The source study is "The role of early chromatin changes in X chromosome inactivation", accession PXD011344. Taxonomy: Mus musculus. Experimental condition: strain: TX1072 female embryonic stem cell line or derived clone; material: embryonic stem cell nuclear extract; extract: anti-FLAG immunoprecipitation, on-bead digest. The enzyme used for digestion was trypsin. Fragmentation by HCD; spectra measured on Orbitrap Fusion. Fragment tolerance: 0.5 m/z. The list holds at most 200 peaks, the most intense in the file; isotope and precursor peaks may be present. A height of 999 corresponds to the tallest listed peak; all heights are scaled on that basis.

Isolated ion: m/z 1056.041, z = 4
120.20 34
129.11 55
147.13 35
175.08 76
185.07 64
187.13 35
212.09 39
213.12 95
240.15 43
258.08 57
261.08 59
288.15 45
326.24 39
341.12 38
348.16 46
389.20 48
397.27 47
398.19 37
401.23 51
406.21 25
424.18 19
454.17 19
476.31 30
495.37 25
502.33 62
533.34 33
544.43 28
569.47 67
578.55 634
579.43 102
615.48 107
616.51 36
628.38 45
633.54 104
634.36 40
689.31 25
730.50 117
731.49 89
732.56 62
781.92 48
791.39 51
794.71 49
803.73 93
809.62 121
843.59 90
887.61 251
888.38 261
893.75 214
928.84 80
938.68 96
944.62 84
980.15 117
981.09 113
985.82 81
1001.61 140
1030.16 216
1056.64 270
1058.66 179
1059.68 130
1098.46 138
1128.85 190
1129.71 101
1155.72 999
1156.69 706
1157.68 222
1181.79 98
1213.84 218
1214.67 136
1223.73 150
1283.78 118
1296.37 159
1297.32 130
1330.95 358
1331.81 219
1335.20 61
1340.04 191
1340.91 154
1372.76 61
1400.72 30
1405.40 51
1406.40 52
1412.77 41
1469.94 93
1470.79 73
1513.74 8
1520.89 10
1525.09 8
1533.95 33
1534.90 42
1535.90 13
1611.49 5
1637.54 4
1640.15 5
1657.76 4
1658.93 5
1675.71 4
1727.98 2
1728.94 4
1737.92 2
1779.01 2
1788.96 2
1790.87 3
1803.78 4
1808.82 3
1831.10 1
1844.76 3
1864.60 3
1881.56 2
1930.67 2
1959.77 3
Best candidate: VLLALFCHEPCRPLHQLATDSTFS(-18.01)M(+15.99)EQPGGTLDLTLIR
Conf.: low, 50%
Close rivals: VLLALFCHEPCRPLHQLATDST(-18.01)FSM(+15.99)EQPGGTLDLTLIR [very low, 10%]; VLLALFCHEPCRPLHQLATDS(-18.01)TFSM(+15.99)EQPGGTLDLTLIR [very low, 10%]; VLLALFCHEPCRPLHQLATDSTFSM(+15.99)E(-18.01)QPGGTLDLTLIR [very low, 10%]; something unlisted [very low, 20%]
The peaks do not settle the modification site.
Labelled peaks (first sequence):
* 1155.72 = y11
* 1156.69 = y11 iso1
* 578.55 = y11++
* 888.38 = b24+++ or y16++
* 1058.66 = y10
* 1223.73 = b22++
* 1001.61 = y9
* 1059.68 = y10 iso1
* 1283.78 = y12
* 730.50 = y6
* 615.48 = y5
* 213.12 = b2
* 1469.94 = b26++
* 843.59 = y7
* 944.62 = y8
* 175.08 = y1
* 185.07 = a2
* 502.33 = y4
* 401.23 = y3
* 1405.40 = b25++
* 397.27 = b4
* 288.15 = y2
* 1412.77 = y13
* 326.24 = b3
* 616.51 = y5 iso1
* 120.20 = imm F
* 1533.95 = b27++